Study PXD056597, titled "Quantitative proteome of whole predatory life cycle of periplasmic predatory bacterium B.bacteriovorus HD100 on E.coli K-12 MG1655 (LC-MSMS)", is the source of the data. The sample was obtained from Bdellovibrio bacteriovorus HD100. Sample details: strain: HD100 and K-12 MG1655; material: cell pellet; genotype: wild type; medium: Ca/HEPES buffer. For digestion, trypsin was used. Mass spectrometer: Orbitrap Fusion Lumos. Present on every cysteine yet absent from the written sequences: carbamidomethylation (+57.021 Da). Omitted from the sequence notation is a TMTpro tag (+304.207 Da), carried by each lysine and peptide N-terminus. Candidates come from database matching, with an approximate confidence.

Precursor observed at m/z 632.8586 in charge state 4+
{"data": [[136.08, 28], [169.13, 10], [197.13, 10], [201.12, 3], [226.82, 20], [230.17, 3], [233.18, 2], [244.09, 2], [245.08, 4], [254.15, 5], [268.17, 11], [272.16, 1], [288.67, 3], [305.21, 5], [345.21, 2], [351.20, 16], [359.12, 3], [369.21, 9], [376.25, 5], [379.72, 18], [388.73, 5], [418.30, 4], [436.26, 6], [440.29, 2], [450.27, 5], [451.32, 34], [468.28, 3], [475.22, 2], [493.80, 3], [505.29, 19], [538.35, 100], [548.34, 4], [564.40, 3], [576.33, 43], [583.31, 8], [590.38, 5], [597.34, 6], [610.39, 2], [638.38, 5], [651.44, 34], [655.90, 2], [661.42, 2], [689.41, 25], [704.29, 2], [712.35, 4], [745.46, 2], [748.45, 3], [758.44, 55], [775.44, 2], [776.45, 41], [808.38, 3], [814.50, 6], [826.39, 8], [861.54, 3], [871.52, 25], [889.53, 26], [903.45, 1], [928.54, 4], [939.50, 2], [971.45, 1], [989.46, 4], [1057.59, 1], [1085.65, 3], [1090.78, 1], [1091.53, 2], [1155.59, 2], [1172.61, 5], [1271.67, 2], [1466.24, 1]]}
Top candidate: AEALSLPVATVDENYLSK
Est. probability: 0.99
Error: +0.9 ppm; Share of listed intensity explained: 79%; Backbone bonds with an ion: 15 of 17; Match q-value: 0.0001; Protein: cysteine synthase (Bd1710, Q6MMC6); Precursor neutral mass: 2527.405 Da; Stretches of unproven order: P7-V8, A9-T10
Fragment ions:
ion	m/z
imm. Y	136.08
int(PV-CO)	169.13
int(PV)	197.13
int(LS)	201.12
int(EN)	244.09
int(DE)	245.08
int(ALS-H2O)	254.15
int(PVA)	268.17
int(ALS)	272.16
tag ion	305.21
int(DEN)	359.12
int(PVAT)	369.21
b1	376.25
y1	451.32
int(PVATV)	468.28
b2	505.29
y2	538.35
a3	548.34
b3	576.33
int(PVATVD)	583.31
y3	651.44
a4	661.42
b4	689.41
a5	748.45
b5-H2O	758.44
b5	776.45
y4	814.50
a6	861.54
b6-H2O	871.52
b6	889.53
y5	928.54
y6	1057.59
b8	1085.65
y7-NH3	1155.59
y7	1172.61
y8	1271.67